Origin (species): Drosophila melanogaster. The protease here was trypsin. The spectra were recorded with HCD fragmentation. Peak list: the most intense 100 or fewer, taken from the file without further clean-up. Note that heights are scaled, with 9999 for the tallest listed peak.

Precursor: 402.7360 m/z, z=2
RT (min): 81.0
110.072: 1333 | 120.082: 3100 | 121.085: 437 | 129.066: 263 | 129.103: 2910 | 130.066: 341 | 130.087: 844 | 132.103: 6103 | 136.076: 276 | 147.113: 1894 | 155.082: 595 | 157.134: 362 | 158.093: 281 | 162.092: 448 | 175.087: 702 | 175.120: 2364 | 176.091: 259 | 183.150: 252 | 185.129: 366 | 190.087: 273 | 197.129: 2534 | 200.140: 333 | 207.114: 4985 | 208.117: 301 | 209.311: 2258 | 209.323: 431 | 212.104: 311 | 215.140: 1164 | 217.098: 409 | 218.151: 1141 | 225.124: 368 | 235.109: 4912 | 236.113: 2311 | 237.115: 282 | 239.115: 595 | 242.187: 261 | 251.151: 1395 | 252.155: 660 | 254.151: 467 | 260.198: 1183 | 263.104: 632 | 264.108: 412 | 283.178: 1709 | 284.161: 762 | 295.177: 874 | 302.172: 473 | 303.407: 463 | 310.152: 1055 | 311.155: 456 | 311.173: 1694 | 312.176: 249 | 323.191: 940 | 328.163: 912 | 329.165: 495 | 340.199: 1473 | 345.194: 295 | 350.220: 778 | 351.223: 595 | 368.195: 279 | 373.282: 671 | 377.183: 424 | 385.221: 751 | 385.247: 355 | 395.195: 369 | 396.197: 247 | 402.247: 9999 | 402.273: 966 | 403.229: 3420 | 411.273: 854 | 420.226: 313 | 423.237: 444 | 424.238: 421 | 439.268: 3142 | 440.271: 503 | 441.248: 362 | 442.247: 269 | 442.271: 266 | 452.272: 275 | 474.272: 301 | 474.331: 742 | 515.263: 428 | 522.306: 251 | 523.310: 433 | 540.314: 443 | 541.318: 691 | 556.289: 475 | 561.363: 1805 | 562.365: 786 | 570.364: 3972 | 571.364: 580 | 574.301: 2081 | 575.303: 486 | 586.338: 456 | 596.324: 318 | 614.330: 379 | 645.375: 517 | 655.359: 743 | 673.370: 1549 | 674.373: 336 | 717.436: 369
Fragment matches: {"132.103": "y1", "207.114": "a2", "235.109": "b2", "570.364": "y6", "120.082": "Imm-F", "574.301": "b6", "283.178": "int(KGP)", "311.173": "int(GPGV)", "673.370": "b7", "340.199": "int(KGPG)", "655.359": "b7-H2O", "571.364": "y6 M+1", "645.375": "a7", "575.303": "b6 M+1", "556.289": "b6-H2O", "254.151": "int(PGV)", "121.085": "Imm-F M+1", "217.098": "b2-H2O", "717.436": "y7", "385.247": "y4", "674.373": "b7 M+1", "420.226": "b4", "212.104": "int(GPG)", "208.117": "a2 M+1", "345.194": "b3-H2O", "442.271": "y5", "312.176": "int(GPGV) M+1"}
Sequences that fit:
- SFKGPGVL: 0.99
Chemical formula: C38H61N9O10
Precursor neutral mass: 803.457 Da
Cleavage: one end was not made by the enzyme